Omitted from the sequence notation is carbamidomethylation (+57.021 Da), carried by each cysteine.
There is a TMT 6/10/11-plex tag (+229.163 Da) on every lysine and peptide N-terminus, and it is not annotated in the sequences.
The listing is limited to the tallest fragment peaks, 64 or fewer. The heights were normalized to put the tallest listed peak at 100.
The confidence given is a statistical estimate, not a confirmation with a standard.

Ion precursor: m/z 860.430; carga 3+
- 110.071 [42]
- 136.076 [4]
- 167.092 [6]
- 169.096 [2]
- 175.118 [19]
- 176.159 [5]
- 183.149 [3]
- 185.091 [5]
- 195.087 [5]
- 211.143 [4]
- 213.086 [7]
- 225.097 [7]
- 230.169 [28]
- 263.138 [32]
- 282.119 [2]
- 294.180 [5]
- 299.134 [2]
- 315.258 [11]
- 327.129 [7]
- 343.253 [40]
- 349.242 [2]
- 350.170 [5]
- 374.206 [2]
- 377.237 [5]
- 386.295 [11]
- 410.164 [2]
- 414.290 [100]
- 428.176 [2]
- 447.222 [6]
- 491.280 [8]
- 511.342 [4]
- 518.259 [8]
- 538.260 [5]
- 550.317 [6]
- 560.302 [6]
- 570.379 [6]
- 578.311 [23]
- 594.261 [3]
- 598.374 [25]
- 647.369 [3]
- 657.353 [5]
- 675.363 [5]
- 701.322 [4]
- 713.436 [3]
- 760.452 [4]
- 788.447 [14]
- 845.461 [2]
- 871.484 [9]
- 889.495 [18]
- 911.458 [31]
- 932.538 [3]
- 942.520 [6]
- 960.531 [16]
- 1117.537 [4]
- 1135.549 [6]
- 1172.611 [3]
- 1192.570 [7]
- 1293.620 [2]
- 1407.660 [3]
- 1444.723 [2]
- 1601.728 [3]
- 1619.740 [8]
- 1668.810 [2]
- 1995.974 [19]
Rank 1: FNSPLTAPDNTGHSPLYYAER (99%)
Elemental formula: C113[13C]4H172N29[15N]O36; Theoretical neutral mass: 2578.2655 Da; Intensity explained: 56%; Organism: Nematostella vectensis; Observed mass: 2578.268 Da; Residues whose order the peaks leave open: P8-D9, H13-S14, P15-L16, Y18-E20
Peak labels:
- 110.071 [42] = imm. H
- 136.076 [4] = imm. Y
- 167.092 [6] = internal GH-CO
- 169.096 [2] = internal AP
- 175.118 [19] = y(1)
- 176.159 [5] = ?
- 183.149 [3] = internal PL-CO
- 185.091 [5] = internal SP
- 195.087 [5] = internal GH
- 211.143 [4] = internal PL
- 213.086 [7] = internal PD
- 225.097 [7] = internal HS
- 230.169 [28] = intact tag
- 263.138 [32] = ?
- 282.119 [2] = internal GHS
- 294.180 [5] = ?
- 299.134 [2] = internal NSP
- 315.258 [11] = ?
- 327.129 [7] = internal PDN
- 343.253 [40] = ?
- 349.242 [2] = a(1)
- 350.170 [5] = ?
- 374.206 [2] = internal PLY
- 377.237 [5] = b(1)
- 386.295 [11] = ?
- 410.164 [2] = ?
- 414.290 [100] = ?
- 428.176 [2] = internal PDNT
- 447.222 [6] = ?
- 491.280 [8] = b(2)
- 511.342 [4] = ?
- 518.259 [8] = ?
- 538.260 [5] = y(4)
- 550.317 [6] = a(3)
- 560.302 [6] = b(3)-H2O
- 570.379 [6] = ?
- 578.311 [23] = b(3)
- 594.261 [3] = ?
- 598.374 [25] = ?
- 647.369 [3] = a(4)
- 657.353 [5] = b(4)-H2O
- 675.363 [5] = b(4)
- 701.322 [4] = y(5)
- 713.436 [3] = ?
- 760.452 [4] = a(5)
- 788.447 [14] = b(5)
- 845.461 [2] = ?
- 871.484 [9] = b(6)-H2O
- 889.495 [18] = b(6)
- 911.458 [31] = y(7)
- 932.538 [3] = a(7)
- 942.520 [6] = b(7)-H2O
- 960.531 [16] = b(7)
- 1117.537 [4] = y(9)-H2O
- 1135.549 [6] = y(9)
- 1172.611 [3] = b(9)
- 1192.570 [7] = y(10)
- 1293.620 [2] = y(11)
- 1407.660 [3] = y(12)
- 1444.723 [2] = b(12)
- 1601.728 [3] = y(14)-H2O
- 1619.740 [8] = y(14)
- 1668.810 [2] = b(14)
- 1995.974 [19] = ?

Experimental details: The biological source of the sample is Nematostella vectensis. The sample: material: decellularized mesoglea (extracellular matrix). The peptides result from digestion with trypsin. Spectra were acquired on Q Exactive.